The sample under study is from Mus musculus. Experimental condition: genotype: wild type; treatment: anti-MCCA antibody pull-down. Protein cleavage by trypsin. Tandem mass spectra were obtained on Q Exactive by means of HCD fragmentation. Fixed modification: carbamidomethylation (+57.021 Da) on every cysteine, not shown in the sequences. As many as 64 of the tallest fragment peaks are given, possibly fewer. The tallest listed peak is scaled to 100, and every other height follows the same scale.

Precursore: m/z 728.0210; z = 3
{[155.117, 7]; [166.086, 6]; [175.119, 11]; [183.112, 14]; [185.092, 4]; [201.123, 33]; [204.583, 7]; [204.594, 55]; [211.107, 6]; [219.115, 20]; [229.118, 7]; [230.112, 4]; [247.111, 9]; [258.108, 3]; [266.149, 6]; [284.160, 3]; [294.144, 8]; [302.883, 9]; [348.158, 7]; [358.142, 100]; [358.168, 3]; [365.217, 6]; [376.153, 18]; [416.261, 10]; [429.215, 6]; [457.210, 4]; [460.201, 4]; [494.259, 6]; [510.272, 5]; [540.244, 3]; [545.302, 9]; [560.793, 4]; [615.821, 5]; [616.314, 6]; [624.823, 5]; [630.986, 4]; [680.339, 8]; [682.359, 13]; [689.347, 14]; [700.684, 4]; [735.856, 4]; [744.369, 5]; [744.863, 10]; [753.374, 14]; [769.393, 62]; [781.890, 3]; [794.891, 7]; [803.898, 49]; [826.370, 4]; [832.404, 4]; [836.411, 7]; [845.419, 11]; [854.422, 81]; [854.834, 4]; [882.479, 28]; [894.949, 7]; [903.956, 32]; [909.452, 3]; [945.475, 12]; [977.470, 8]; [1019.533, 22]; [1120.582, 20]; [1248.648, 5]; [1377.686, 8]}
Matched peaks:
  175.119 y1 +R
  416.261 y3 +QI
  545.302 y4 +E
  682.359 y5 +H
  769.393 y6 +S
  882.479 y7 +I
  1019.533 y8 +H
  510.272 y8^2+
  1120.582 y9 +T
  560.793 y9^2+
  1248.648 y10 +Q
  624.823 y10^2+
  1377.686 y11 +E
  689.347 y11^2+
  753.374 y12^2+ +Q
  803.898 y13^2+ +T
  854.422 y14^2+ +T
  903.956 y15^2+ +V
  977.470 y16^2+ +M[Oxidation]
  229.118 b2 +EV
  376.153 b3 +M[Oxidation]
  615.821 y10-18^2+
  616.314 y10-17^2+
  680.339 y11-18^2+
  744.369 y12-18^2+
  744.863 y12-17^2+
  794.891 y13-18^2+
  845.419 y14-18^2+
  894.949 y15-18^2+
  945.475 y16-64^2+
  211.107 b2-18
  358.142 b3-18
  457.210 b4-18
  201.123 a2
  348.158 a3
  219.115 VM[Oxidation]-28 internal
  230.112 TQ internal
  247.111 VM[Oxidation] internal
  258.108 QE internal
  460.201 TTQE internal
Candidate: EVM[Oxidation]VTTQEQTHISHEQIR
ID confidence: very strong, 99%
PTMs: oxidation on M3; Theoretical neutral mass: 2181.0484 Da; Backbone bonds with an ion: 15 of 17; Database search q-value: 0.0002; Measured neutral mass: 2181.041 Da